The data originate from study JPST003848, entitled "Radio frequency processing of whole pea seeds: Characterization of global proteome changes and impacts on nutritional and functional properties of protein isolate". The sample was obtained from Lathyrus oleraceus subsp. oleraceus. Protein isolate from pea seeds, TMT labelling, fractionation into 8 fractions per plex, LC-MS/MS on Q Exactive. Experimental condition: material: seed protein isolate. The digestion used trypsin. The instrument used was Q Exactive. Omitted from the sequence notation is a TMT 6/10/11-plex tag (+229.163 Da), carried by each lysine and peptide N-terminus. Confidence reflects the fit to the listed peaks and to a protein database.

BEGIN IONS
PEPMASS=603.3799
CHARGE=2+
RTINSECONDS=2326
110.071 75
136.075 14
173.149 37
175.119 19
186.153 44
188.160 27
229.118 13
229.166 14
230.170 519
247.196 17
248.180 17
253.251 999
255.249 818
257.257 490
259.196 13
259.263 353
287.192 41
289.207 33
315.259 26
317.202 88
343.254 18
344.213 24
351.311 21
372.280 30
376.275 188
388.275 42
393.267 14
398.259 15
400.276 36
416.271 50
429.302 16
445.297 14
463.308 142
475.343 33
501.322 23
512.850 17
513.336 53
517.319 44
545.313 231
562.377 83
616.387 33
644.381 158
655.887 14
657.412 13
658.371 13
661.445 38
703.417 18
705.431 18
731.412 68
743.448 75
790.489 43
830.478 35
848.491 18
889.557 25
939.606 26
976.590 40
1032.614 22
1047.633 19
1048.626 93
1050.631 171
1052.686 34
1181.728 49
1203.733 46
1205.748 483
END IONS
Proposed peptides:
#1 SVEVVSK: 99%
Modified residues: only the fixed ones
Elemental formula: C48[13C]8H98N10[15N]2O16
Calculated mass: 1204.7433 Da
Error: +1.6 ppm
Share of listed intensity explained: 37%
Bond coverage: 6 of 6
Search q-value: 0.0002
Species: Pisum sativum
Interpreted peaks: tag ion = 230.170, a1 = 289.207, b1 = 317.202, y1 = 376.275, a2 = 388.275, b2-H2O = 398.259, b2 = 416.271, y2-H2O = 445.297, y2 = 463.308, a3 = 517.319, b3 = 545.313, y3 = 562.377, a4 = 616.387, b4 = 644.381, y4 = 661.445, b5 = 743.448, y5 = 790.489, b6 = 830.478, y6 = 889.557, parent = 1205.748